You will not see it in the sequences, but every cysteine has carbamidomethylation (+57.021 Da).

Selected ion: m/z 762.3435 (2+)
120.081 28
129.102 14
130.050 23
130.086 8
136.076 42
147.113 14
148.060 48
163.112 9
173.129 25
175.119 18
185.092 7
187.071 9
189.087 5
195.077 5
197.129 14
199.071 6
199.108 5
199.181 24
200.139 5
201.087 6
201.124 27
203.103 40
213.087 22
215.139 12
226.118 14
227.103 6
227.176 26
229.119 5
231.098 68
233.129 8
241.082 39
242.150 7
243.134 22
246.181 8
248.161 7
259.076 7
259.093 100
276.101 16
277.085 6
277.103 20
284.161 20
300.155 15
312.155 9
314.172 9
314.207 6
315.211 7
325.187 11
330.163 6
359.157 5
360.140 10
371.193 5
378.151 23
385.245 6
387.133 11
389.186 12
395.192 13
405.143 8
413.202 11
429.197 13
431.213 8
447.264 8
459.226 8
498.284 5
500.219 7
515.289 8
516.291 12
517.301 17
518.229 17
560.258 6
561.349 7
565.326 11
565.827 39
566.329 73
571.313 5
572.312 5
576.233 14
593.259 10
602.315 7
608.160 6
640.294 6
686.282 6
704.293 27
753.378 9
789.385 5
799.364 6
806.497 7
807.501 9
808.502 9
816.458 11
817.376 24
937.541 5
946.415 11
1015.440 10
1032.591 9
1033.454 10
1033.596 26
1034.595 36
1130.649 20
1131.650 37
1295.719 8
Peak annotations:
- y1 +E, 148.06
- y2 +E, 277.10
- y3 +T, 378.15
- b2 +AD, 187.07
- b3 +L, 300.16
- b4 +E, 429.20
- b5 +M(ox), 576.23
- b6 +Q, 704.29
- b7 +I, 817.38
- b8 +E, 946.42
- b9 +S, 1033.45
- y1-H2O, 130.05
- y2-H2O, 259.09
- y3-H2O, 360.14
- y5-H2O, 560.26
- b6-CH4SO, 640.29
- b6-H2O, 686.28
- b7-CH4SO, 753.38
- b7-H2O, 799.36
- b9-H2O, 1015.44
- a7, 789.39
- internal-IES-H2O, 312.16
- internal-IES, 330.16
- internal-QIE, 371.19
- internal-EM(ox)Q-H2O, 387.13
- internal-M(ox)QI, 389.19
- internal-EM(ox)Q, 405.14
- internal-ESLT, 431.21
- internal-LEM(ox)Q, 518.23
Assignment: ADLEM(ox)QIESLTEE
Assignment confidence: 99%
Molecular formula: C62H102N14O28S
Calculated mass: 1522.6709 Da
Precursor mass error: +1.0 ppm
Explained intensity: 31%
Neutral mass: 1522.672 Da
Specificity: one end was not made by the enzyme
Order not shown by the fragments: A1-D2

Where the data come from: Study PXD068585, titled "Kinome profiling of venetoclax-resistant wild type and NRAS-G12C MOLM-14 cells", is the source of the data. Sample from Homo sapiens. The study asks how acute myeloid leukemia cells become resistant to venetoclax and gilteritinib, with RAS pathway stimulation as the suspected cause. Kinome profiling by multiplexed kinase inhibitor bead enrichment compared MOLM-14 cells with wild type or G12C-mutant NRAS, either treatment-naive or venetoclax resistant. Experimental condition: strain: MOLM-14; material: cells; genotype: NRAS G12C; extract: multiplexed kinase inhibitor bead enrichment. Digested with trypsin. The spectra come from Q Exactive HF, and fragmentation was by HCD.